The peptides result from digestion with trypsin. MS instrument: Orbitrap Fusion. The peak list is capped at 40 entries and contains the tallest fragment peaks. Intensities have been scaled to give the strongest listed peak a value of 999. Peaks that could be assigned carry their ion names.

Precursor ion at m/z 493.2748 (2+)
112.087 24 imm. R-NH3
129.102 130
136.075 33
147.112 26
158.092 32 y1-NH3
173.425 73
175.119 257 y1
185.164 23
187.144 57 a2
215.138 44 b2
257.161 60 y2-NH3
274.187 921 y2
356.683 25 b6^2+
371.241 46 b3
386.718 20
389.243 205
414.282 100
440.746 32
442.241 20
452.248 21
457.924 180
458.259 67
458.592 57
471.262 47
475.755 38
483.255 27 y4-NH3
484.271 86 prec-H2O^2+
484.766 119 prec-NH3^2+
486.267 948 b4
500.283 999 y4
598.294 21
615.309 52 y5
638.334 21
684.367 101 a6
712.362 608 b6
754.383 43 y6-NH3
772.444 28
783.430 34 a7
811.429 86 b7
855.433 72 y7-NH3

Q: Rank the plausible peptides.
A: LTRDPEVR - 99%